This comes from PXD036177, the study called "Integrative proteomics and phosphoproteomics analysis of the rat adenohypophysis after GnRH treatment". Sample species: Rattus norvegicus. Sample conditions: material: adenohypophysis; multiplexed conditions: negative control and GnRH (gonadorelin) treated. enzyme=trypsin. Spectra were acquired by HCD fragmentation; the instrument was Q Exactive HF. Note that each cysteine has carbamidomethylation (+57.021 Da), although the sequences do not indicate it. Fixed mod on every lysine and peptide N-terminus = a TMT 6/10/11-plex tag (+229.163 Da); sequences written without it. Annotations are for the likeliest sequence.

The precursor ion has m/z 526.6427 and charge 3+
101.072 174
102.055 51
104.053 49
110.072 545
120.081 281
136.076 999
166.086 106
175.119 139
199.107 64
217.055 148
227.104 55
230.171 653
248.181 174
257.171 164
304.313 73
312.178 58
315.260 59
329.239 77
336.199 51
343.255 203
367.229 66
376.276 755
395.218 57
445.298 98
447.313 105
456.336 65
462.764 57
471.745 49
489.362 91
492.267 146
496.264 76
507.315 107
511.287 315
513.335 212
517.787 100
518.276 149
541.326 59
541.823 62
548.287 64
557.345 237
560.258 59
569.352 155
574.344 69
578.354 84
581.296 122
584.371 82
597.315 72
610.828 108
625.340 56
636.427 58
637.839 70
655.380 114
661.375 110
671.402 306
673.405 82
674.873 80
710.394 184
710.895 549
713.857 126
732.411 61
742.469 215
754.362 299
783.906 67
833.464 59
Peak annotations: 376.28 (y1 +K), 489.36 (y2 +L), 636.43 (y3 +F), 511.29 (y6²⁺ +HPE(na)), 625.34 (y8²⁺ +VE), 329.24 (b1 +V), 557.35 (b3 +VE), 471.75 (b6²⁺ +HPE(na)), 102.06 (imm. E), 110.07 (imm. H), 120.08 (imm. F), 230.17 (whole tag)
Sequences that fit:
* VVEHPEFLK with a sodium ion in place of a proton (+21.982 Da) (unlocalised) (confidence 0.90)